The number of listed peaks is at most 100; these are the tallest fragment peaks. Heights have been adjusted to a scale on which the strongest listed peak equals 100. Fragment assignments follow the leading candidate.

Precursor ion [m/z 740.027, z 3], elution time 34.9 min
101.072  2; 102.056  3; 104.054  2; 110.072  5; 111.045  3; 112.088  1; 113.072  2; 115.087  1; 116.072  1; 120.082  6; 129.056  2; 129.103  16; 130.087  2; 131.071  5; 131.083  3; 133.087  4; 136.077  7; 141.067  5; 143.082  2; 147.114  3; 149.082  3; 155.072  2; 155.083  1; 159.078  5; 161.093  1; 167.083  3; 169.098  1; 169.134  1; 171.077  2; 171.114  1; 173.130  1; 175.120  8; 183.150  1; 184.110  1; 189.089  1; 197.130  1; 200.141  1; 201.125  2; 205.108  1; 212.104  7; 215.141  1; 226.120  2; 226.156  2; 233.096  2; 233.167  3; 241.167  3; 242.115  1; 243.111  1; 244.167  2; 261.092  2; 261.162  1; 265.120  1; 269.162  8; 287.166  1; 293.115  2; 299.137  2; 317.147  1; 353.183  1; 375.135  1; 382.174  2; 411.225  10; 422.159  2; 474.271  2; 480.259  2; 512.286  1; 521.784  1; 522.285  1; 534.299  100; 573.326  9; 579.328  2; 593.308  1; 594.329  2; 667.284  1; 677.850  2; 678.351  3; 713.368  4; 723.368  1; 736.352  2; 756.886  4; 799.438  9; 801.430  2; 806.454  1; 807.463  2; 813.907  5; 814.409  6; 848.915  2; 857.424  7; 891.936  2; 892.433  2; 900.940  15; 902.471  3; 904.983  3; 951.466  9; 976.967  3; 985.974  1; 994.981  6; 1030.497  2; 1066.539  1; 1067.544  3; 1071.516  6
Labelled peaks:
- y1 +R, 175.120
- y5, 573.326
- y5 2+, 287.166
- y12 2+, 677.850
- y13 2+ +A, 713.368
- y14 2+ +S, 756.886
- y15 2+ +N, 813.907
- y16 2+ +S, 857.424
- y17 2+ +S, 900.940
- y18 2+ +T, 951.466
- y19 2+ +S, 994.981
- y20 2+ +A, 1030.497
- b2 +GT, 159.078
- b4 +AS, 317.147
- y16-NH3 2+, 848.915
- y17-H2O 2+, 891.936
- y17-NH3 2+, 892.433
- y19-H2O 2+, 985.974
- b2-H2O, 141.067
- b3-H2O, 212.104
- b4-H2O, 299.137
- a2, 131.083
- int. GAN, 243.111
- imm. R-NH3, 112.088
- imm. F, 120.082
- y12 2+ 13C, 678.351
- y15 2+ 13C, 814.409
Peptide call: GTASTSSNSASSFVVFDGANRR, 0.99
Modifications: none
Elemental formula: C91H144N30O35
Backbone bonds with an ion: 11 of 21
Organism: Homo sapiens
Residues the ladder does not order: G1-T2, S11-D17, G18-R21

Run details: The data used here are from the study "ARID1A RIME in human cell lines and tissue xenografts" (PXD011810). The sample was obtained from Homo sapiens. The study identifies chromatin-bound proteins interacting with ARID1A, BRG1 and estrogen receptor alpha in MCF7 breast cancer cells, and with estrogen receptor alpha in ER-positive patient-derived xenografts, using RIME (rapid immunoprecipitation mass spectrometry of endogenous proteins). IgG pull-downs serve as controls, and xenograft samples were quantified by TMT-multiplexed qPLEX-RIME. Experimental condition: treatment: BRG1 immunoprecipitation; extract: chromatin-bound proteins (RIME); method: Q Exactive HF, data-dependent MS2, label-free. The peptides come from proteins digested with trypsin. Which fragmentation method? HCD.